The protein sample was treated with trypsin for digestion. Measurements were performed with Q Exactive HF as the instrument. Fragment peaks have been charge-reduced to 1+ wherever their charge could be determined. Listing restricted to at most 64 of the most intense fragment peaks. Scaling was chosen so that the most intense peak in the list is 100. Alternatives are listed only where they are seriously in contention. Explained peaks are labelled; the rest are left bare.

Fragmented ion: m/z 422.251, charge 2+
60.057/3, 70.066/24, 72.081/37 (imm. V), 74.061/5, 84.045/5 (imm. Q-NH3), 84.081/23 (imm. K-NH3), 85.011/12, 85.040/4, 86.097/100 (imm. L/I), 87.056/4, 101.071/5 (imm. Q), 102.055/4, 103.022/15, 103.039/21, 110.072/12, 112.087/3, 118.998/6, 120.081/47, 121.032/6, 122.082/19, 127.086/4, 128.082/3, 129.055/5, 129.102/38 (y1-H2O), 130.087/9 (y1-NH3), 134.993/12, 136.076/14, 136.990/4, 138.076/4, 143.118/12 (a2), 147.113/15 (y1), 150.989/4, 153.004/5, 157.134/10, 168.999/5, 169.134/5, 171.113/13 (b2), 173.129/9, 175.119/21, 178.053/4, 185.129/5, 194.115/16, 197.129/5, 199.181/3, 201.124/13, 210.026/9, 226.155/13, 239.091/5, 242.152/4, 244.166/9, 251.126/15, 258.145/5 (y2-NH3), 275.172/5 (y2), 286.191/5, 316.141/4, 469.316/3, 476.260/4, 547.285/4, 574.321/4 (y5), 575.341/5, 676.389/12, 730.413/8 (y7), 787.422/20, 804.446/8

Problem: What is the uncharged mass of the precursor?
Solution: With 1.00728 as the proton mass, (m/z − 1.00728) × 2 = 842.487 Da.

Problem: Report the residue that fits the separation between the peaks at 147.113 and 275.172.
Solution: Here the gap is 128.059, a match for glutamine (Q) with its residue mass of 128.059.

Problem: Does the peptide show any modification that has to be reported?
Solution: No.

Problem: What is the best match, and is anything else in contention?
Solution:
  IGVADIQK (very high)